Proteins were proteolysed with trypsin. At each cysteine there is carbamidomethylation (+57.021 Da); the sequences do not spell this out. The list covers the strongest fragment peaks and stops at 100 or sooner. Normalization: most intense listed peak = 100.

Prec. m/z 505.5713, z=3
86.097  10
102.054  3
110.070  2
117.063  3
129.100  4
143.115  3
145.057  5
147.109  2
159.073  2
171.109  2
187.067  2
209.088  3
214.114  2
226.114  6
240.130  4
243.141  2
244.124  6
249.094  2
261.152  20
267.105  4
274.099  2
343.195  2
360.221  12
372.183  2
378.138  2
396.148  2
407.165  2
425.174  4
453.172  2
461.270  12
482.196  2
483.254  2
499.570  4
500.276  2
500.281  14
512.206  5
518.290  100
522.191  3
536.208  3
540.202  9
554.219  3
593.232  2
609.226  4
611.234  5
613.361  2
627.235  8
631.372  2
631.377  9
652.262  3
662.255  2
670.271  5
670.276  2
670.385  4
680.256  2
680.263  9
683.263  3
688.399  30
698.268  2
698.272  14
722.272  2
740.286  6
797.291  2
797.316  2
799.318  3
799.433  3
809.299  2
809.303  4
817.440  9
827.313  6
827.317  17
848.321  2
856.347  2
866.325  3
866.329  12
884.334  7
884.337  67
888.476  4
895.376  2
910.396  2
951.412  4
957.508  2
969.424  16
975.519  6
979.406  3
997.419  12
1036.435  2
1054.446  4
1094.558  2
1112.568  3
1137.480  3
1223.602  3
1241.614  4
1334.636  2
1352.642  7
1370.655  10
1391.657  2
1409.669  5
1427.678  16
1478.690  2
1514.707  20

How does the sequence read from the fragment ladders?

Converting the precursor at m/z 505.5713 (3+) to neutral mass gives 1513.692 Da.

The y series is read from the C-terminus and starts from water plus a proton (19.018):
y2 261.152: +242.134 = a gap, perhaps E + L/I, or K + N
y3 360.221: +99.069 = V
y4 461.270: +101.049 = T
y5 518.290: +57.020 = G
y6 631.377: +113.087 = L/I
y7 688.399: +57.022 = G
y8 817.440: +129.041 = E
y9 888.476: +71.036 = A
y10 975.519: +87.043 = S
y11 1112.568: +137.049 = H
y12 1241.614: +129.046 = E
y13 1370.655: +129.041 = E
y14 1427.678: +57.023 = G
From the last y ion to the intact peptide (MH+): 87.02 = S

The b series goes from the N-terminus, and its starting value is a proton (1.007):
b ion 274.099: +273.092 = a gap, perhaps S + W
b ion 540.202: +266.103 = a gap, perhaps E + H
b ion 627.235: +87.033 = S
b ion 698.272: +71.037 = A
b ion 827.317: +129.045 = E
b ion 884.337: +57.020 = G
b ion 997.419: +113.082 = L/I
b ion 1054.446: +57.027 = G

Sequence with mass gaps: SGEEHSAEGLGTV<gap 242.134>. Read L as L or I.

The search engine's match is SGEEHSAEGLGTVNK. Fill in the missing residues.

The gap of 242.134 is NK, calculated 242.138.
Peptide mass: 1513.701 Da (calculated).

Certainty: firm
Ions assigned: 261.152 = y2, 360.221 = y3, 461.270 = y4, 518.290 = y5, 631.377 = y6, 688.399 = y7, 817.440 = y8, 888.476 = y9, 975.519 = y10, 1112.568 = y11, 1241.614 = y12, 1370.655 = y13, 1427.678 = y14, 274.099 = b3, 540.202 = b5, 627.235 = b6, 698.272 = b7, 827.317 = b8, 884.337 = b9, 997.419 = b10, 1054.446 = b11, 244.124 = y2-NH3, 343.195 = y3-NH3, 500.281 = y5-H2O, 613.361 = y6-H2O, 670.385 = y7-H2O, 799.433 = y8-H2O, 957.508 = y10-H2O, 1094.558 = y11-H2O, 1223.602 = y12-H2O, 1352.642 = y13-H2O, 1409.669 = y14-H2O, 522.191 = b5-H2O, 609.226 = b6-H2O, 680.263 = b7-H2O, 809.303 = b8-H2O, 866.329 = b9-H2O, 979.406 = b10-H2O, 1036.435 = b11-H2O, 1137.480 = b12-H2O, 512.206 = a5, 670.276 = a7, 799.318 = a8, 856.347 = a9, 969.424 = a10, 499.570 = precursor-H2O+++, 1514.707 = precursor, 378.138 = EEH-H2O internal, 396.148 = EEH internal, 425.174 = EHSA internal, 453.172 = GEEH internal, 86.097 = imm(L/I), 102.054 = imm(E), 110.070 = imm(H)